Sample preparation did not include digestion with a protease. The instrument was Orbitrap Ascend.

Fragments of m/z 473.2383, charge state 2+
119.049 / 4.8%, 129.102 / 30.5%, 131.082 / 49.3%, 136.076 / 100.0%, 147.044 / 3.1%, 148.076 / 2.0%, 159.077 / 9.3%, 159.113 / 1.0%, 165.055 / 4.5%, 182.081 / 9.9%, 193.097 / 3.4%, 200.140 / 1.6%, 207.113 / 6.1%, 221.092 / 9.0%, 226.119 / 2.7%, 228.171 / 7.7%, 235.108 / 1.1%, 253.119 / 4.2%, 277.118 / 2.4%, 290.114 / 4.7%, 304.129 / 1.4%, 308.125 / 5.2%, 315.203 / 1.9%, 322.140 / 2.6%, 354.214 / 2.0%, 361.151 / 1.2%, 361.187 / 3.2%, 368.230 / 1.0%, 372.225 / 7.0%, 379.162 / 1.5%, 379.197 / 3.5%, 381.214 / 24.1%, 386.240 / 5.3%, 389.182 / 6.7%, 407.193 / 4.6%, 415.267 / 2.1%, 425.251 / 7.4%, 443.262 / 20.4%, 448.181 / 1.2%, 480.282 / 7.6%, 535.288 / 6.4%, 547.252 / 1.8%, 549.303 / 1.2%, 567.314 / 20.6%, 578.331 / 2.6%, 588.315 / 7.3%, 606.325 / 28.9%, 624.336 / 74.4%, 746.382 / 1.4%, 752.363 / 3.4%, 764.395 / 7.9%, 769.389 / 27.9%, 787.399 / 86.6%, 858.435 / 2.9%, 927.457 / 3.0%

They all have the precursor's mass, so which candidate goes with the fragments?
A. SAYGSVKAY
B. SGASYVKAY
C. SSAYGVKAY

A, namely SAYGSVKAY. Count the b and y ions that match: 12 for A, 6 for B and 6 for C.

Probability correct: 99%
Explained peaks:
a2	131.082
immonium Y	136.076
b2	159.077
y1	182.081
internal YG-CO	193.097
internal KA	200.140
internal YG	221.092
internal VK	228.171
y2-H2O	235.108
y2	253.119
internal YGS-H2O	290.114
b3-H2O	304.129
internal YGS	308.125
internal SVK	315.203
b3	322.140
b4-H2O	361.151
internal GSVK	372.225
b4	379.162
y3	381.214
internal SVKA	386.240
internal YGSV	407.193
b5-H2O	448.181
y4	480.282
b6-H2O	547.252
y5-H2O	549.303
y5	567.314
y6-H2O	606.325
y6	624.336
b8-H2O	746.382
b8	764.395
y7-H2O	769.389
y7	787.399
y8	858.435